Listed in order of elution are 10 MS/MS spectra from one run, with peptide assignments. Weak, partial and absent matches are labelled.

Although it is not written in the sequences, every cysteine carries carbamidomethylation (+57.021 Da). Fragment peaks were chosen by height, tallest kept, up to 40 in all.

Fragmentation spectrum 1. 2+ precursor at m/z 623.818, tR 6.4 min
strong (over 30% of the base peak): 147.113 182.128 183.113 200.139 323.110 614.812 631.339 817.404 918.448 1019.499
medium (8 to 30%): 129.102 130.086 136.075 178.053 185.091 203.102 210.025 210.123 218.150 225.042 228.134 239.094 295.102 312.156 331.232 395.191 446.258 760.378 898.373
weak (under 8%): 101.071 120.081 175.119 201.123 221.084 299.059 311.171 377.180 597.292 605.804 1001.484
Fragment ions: 147.113 (y1) | 218.150 (y2) | 331.232 (y3) | 446.258 (y4) | 631.339 (y6) | 760.378 (y7) | 817.404 (y8) | 918.448 (y9) | 1019.499 (y10) | 228.134 (b2) | 129.102 (y1-H2O) | 130.086 (y1-NH3) | 201.123 (y2-NH3) | 1001.484 (y10-H2O) | 210.123 (b2-H2O) | 311.171 (b3-H2O) | 312.156 (b3-NH3) | 101.071 (a1) | 200.139 (a2) | 614.812 (parent-H2O++) | 185.091 (internal TT-H2O) | 203.102 (internal TT)
Hits:
- QVTTGEGQDLAK, probability 99%
Formula: C51H87N15O21; Monoisotopic mass: 1245.6201 Da; Bonds covered: 9 of 11; Measured neutral mass: 1245.621 Da

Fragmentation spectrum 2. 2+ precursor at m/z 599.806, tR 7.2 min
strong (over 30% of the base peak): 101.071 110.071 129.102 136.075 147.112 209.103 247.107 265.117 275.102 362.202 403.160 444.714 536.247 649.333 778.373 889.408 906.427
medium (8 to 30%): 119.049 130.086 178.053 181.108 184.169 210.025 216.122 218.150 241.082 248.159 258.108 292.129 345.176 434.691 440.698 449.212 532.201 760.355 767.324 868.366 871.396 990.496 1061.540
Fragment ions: 147.112 (y1) | 218.150 (y2) | 990.496 (y9) | 1061.540 (y10) | 209.103 (b2) | 767.324 (b7) | 868.366 (b8) | 434.691 (b8++) | 129.102 (y1-H2O) | 130.086 (y1-NH3) | 181.108 (a2) | 110.071 (Imm-H)
Hits:
- HADDITNTLAK, probability 99%
Formula: C50H83N15O19; Monoisotopic mass: 1197.5990 Da; Bonds covered: 6 of 10; Measured neutral mass: 1197.597 Da

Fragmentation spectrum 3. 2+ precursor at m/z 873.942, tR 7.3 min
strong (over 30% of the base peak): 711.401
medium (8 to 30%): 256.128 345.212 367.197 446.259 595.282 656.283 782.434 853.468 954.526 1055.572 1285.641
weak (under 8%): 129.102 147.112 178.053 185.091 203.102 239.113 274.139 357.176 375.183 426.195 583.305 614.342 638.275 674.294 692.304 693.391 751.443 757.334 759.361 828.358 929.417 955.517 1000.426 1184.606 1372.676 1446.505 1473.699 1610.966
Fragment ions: 147.112 (y1) | 345.212 (y3) | 446.259 (y4) | 614.342 (y6) | 711.401 (y7) | 782.434 (y8) | 853.468 (y9) | 954.526 (y10) | 1055.572 (y11) | 1184.606 (y12) | 1285.641 (y13) | 1372.676 (y14) | 203.102 (b2) | 274.139 (b3) | 375.183 (b4) | 692.304 (b7) | 129.102 (y1-H2O) | 693.391 (y7-H2O) | 185.091 (b2-H2O) | 256.128 (b3-H2O) | 357.176 (b4-H2O) | 674.294 (b7-H2O) | 367.197 (internal PPAT)
Hits:
- TTATSTETTAAPPATPTK, probability 99%
Formula: C73H123N19O30; Monoisotopic mass: 1745.8683 Da; Bonds covered: 14 of 17; Measured neutral mass: 1745.869 Da

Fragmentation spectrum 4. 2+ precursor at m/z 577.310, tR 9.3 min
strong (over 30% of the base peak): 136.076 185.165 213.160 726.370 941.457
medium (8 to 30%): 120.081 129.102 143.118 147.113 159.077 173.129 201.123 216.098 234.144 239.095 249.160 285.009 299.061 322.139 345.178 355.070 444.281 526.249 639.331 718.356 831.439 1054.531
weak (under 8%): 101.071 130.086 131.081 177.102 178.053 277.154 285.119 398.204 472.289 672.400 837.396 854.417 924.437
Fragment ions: 147.113 (y1) | 234.144 (y2) | 526.249 (y4) | 639.331 (y5) | 726.370 (y6) | 854.417 (y7) | 941.457 (y8) | 1054.531 (y9) | 213.160 (b2) | 129.102 (y1-H2O) | 130.086 (y1-NH3) | 345.178 (y3-H2O) | 837.396 (y7-NH3) | 924.437 (y8-NH3) | 185.165 (a2) | 173.129 (internal LS-CO) | 201.123 (internal LS) | 216.098 (internal SQ) | 249.160 (internal LY-CO) | 277.154 (internal LY) | 101.071 (Imm-Q) | 136.076 (Imm-Y)
Hits:
- VLSQSLYESK, probability 99%
Formula: C51H84N12O18; Monoisotopic mass: 1152.6027 Da; Bonds covered: 8 of 9; Measured neutral mass: 1152.605 Da

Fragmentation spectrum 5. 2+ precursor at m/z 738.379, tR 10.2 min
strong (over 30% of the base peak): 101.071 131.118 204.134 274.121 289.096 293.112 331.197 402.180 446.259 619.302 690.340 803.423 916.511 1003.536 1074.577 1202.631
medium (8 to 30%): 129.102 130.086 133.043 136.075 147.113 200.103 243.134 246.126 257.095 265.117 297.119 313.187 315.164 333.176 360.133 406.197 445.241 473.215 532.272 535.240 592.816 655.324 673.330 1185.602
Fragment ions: 147.113 (y1) | 331.197 (y3) | 445.241 (y4) | 532.272 (y5) | 619.302 (y6) | 690.340 (y7) | 803.423 (y8) | 916.511 (y9) | 1003.536 (y10) | 1074.577 (y11) | 1202.631 (y12) | 274.121 (b2) | 402.180 (b3) | 473.215 (b4) | 673.330 (b6) | 129.102 (y1-H2O) | 130.086 (y1-NH3) | 313.187 (y3-H2O) | 1185.602 (y12-NH3) | 592.816 (y12-H2O++) | 655.324 (b6-H2O) | 246.126 (a2) | 200.103 (internal QA) | 289.096 (internal CQ) | 360.133 (internal CQA) | 101.071 (Imm-Q) | 133.043 (Imm-C(cam))
Hits:
- LCQASLIASSNPSK, probability 99%
Formula: C61H106N18O22S; Monoisotopic mass: 1474.7450 Da; Bonds covered: 11 of 13; Measured neutral mass: 1474.743 Da

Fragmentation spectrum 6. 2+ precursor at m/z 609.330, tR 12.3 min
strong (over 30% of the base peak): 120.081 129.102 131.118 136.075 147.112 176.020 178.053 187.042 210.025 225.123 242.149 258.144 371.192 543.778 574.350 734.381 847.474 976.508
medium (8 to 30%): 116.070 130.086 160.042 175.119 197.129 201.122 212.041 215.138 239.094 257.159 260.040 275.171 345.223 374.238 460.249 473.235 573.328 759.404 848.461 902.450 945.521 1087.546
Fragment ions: 147.112 (y1) | 275.171 (y2) | 374.238 (y3) | 574.350 (y5) | 734.381 (y6) | 847.474 (y7) | 976.508 (y8) | 242.149 (b2) | 371.192 (b3) | 129.102 (y1-H2O) | 130.086 (y1-NH3) | 257.159 (y2-H2O) | 258.144 (y2-NH3) | 1087.546 (y9-NH3) | 543.778 (y9-H2O++) | 225.123 (b2-NH3) | 201.122 (internal SL)
Hits:
- IQELCSLVQK, probability 99%
Formula: C52H92N14O17S; Monoisotopic mass: 1216.6486 Da; Bonds covered: 7 of 9; Measured neutral mass: 1216.645 Da

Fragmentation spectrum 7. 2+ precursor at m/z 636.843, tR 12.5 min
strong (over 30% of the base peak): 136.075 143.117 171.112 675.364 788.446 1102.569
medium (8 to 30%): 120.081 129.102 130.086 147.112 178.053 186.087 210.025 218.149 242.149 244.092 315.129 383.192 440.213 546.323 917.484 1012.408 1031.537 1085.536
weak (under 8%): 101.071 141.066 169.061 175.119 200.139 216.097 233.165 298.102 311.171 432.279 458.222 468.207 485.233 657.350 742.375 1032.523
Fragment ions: 147.112 (y1) | 218.149 (y2) | 432.279 (y4) | 546.323 (y5) | 675.364 (y6) | 788.446 (y7) | 917.484 (y8) | 1031.537 (y9) | 1102.569 (y10) | 171.112 (b2) | 242.149 (b3) | 485.233 (b5) | 129.102 (y1-H2O) | 130.086 (y1-NH3) | 200.139 (y2-H2O) | 657.350 (y6-H2O) | 1085.536 (y10-NH3) | 468.207 (b5-NH3) | 143.117 (a2) | 186.087 (internal AN) | 216.097 (internal NT) | 244.092 (internal NE) | 315.129 (internal ANE) | 458.222 (internal IENT)
Hits:
- AVANEIENTLAK, probability 99%
Formula: C54H93N15O20; Monoisotopic mass: 1271.6721 Da; Bonds covered: 9 of 11; Measured neutral mass: 1271.671 Da

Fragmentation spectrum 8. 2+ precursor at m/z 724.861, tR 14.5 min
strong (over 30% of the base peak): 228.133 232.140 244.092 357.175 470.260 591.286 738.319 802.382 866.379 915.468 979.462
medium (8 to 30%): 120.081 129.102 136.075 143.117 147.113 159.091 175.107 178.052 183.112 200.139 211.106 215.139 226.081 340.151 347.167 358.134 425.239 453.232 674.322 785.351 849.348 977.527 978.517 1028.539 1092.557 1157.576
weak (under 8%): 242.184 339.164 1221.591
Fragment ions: 232.140 (y2) | 347.167 (y3) | 591.286 (y5) | 738.319 (y6) | 866.379 (y7) | 979.462 (y8) | 1092.557 (y9) | 1221.591 (y10) | 228.133 (b2) | 357.175 (b3) | 470.260 (b4) | 674.322 (y6-CH4SO) | 802.382 (y7-CH4SO) | 849.348 (y7-NH3) | 915.468 (y8-CH4SO) | 211.106 (b2-NH3) | 339.164 (b3-H2O) | 340.151 (b3-NH3) | 453.232 (b4-NH3) | 200.139 (a2) | 226.081 (internal NE-H2O) | 244.092 (internal NE) | 120.081 (Imm-F)
Hits:
- LNELIQM[+15.9949]PFDGR, probability 99%
Formula: C63H101N17O20S; Monoisotopic mass: 1447.7130 Da; Bonds covered: 8 of 11; Measured neutral mass: 1447.707 Da

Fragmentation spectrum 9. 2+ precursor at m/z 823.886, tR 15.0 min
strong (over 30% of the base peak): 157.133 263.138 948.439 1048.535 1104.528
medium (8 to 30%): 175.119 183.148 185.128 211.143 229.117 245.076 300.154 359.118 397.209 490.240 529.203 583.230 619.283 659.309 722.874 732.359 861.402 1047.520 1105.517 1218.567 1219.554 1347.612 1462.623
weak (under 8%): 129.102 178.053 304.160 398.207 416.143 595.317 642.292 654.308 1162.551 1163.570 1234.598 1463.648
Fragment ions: 175.119 (y1) | 304.160 (y2) | 490.240 (y3) | 619.283 (y4) | 732.359 (y5) | 861.402 (y6) | 948.439 (y7) | 1047.520 (y8) | 1104.528 (y9) | 1218.567 (y10) | 1347.612 (y11) | 1462.623 (y12) | 185.128 (b2) | 300.154 (b3) | 583.230 (b6-NH3) | 157.133 (a2) | 229.117 (internal LD) | 245.076 (internal DE) | 359.118 (internal DEN)
Hits:
- ALDENGVSEIEWER, probability 99%
Formula: C70H107N19O27; Monoisotopic mass: 1645.7584 Da; Bonds covered: 12 of 13; Measured neutral mass: 1645.757 Da

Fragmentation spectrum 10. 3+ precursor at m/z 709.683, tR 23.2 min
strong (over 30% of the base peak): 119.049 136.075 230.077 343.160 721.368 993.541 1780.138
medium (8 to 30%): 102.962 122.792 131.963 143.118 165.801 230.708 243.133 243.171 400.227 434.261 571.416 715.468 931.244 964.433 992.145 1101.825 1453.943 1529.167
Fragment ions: 434.261 (y4) | 721.368 (y7) | 230.077 (b2) | 343.160 (b3) | 136.075 (Imm-Y)
Hits:
- DNIIYSLTEVEEASESLSK, probability 60%
Measured neutral mass: 2126.027 Da

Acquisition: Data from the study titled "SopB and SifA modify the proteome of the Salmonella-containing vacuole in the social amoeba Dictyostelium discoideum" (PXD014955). The study's record names Dictyostelium discoideum and Salmonella enterica subsp. enterica serovar Typhimurium str. 14028S. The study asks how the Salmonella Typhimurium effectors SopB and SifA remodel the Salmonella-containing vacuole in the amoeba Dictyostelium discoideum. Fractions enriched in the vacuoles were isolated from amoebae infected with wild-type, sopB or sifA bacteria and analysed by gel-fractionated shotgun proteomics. Experimental condition: fraction: gel slice 1. Proteins were digested with trypsin. These are HCD spectra acquired on Q Exactive.